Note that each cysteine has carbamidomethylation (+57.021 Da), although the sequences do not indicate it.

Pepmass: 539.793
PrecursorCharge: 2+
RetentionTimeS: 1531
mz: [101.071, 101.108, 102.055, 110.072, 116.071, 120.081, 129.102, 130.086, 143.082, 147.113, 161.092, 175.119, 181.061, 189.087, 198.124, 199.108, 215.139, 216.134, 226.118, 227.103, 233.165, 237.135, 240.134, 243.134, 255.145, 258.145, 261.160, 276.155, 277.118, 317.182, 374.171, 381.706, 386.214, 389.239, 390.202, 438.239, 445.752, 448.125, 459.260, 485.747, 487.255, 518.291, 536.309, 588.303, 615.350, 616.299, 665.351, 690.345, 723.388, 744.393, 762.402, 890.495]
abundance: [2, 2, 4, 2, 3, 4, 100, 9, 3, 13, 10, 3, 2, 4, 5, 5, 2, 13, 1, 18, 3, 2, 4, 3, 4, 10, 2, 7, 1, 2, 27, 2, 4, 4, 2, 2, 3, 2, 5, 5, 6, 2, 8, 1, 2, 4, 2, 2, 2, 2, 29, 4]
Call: TSKPEFIEK (prob. 99%)
Modifications: none
Matched intensity: 73%
Backbone bonds with an ion: 7 of 8
Precursor neutral mass: 1077.571 Da
Matched peaks:
129.10  y1-H2O
762.40  y6
374.17  PEF internal
147.11  y1
258.15  y2-H2O
161.09  a2
130.09  y1-NH3
536.31  y4
276.16  y2
487.26  PEFI internal
199.11  b4-NH3(2+)
120.08  imm. F
389.24  y3
189.09  b2
102.06  imm. E
616.30  PEFIE internal
890.50  y7
445.75  y7(2+)
665.35  y5
690.35  b6
744.39  y6-H2O
381.71  y6(2+)
518.29  y4-H2O
390.20  EFI internal
101.11  imm. K
317.18  b3

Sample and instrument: Origin (species): Synechococcus elongatus PCC 7942 = FACHB-805. The sample: strain: PCC 7942; material: isolated thylakoid membranes; genotype: wild type; medium: BG11; treatment: growth light (40 µmol photons m-2 s-1); time: 14 days. Digestion enzyme: trypsin. The spectra were recorded on Q Exactive.